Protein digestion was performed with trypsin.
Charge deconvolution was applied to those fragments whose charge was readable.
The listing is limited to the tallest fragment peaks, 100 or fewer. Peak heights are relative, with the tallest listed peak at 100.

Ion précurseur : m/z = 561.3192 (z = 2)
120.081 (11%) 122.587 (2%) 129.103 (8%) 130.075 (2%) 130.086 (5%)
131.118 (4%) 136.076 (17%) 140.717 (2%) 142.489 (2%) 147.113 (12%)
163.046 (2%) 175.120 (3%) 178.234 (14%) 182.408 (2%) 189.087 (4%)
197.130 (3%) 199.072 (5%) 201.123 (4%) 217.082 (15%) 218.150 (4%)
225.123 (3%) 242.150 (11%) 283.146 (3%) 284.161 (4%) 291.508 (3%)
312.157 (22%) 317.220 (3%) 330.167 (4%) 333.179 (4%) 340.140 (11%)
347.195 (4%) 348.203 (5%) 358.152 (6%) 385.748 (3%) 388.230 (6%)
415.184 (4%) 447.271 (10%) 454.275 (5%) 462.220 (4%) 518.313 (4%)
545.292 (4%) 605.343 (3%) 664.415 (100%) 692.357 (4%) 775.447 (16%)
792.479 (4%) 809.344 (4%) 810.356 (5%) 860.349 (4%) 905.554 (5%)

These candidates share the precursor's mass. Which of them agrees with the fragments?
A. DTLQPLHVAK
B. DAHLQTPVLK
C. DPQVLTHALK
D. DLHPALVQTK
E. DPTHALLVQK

It's A: DTLQPLHVAK. In terms of matched b and y ions, the counts are 9 for A, 1 for B, 1 for C, 2 for D and 1 for E.

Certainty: 99%
What each peak is: {"664.42": "y6", "312.16": "b3-H2O", "775.45": "y7-NH3", "217.08": "b2", "147.11": "y1", "242.15": "internal LQ", "447.27": "internal PLHV", "129.10": "y1-H2O", "388.23": "y7-NH3(2+)", "348.20": "internal PLH", "905.55": "y8", "199.07": "b2-H2O", "454.28": "y4", "130.09": "y1-NH3", "518.31": "internal PLHVA", "201.12": "y2-NH3", "189.09": "a2", "218.15": "y2", "792.48": "y7", "330.17": "b3", "317.22": "y3"}